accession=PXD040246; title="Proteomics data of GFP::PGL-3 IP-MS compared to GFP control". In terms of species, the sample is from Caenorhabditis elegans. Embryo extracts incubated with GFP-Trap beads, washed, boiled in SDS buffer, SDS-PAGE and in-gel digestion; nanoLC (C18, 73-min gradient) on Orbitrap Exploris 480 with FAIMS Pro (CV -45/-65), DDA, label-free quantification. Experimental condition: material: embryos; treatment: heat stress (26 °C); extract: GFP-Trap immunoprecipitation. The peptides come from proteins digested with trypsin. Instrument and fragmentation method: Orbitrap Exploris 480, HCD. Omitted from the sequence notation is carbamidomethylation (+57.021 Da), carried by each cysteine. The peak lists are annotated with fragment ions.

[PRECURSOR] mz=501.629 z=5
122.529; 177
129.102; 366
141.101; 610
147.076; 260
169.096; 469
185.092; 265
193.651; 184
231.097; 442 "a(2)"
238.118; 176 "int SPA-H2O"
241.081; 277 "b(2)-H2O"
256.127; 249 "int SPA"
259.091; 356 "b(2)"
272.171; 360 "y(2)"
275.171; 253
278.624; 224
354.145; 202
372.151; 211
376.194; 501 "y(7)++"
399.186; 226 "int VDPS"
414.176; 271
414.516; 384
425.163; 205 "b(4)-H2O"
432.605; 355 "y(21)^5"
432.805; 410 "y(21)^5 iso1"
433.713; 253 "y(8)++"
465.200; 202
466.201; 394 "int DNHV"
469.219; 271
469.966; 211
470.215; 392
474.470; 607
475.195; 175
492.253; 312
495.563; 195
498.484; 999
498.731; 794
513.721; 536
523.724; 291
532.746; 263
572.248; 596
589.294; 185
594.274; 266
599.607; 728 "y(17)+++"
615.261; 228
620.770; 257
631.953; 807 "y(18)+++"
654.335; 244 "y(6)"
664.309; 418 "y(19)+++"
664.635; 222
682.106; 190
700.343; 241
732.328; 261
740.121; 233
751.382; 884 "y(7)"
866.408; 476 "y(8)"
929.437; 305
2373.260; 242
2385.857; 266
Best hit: EESPAPPPGSHSDNHVDPSASHPR - 90%
Mods: none
Chemical formula: C104H154N34O39
Theoretical neutral mass: 2503.1112 Da
Intensity explained: 38%
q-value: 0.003
From protein: WD_REPEATS_REGION domain-containing protein (dyci-1, O45087)
Protein positions: 75-98
Protein's organism: Caenorhabditis elegans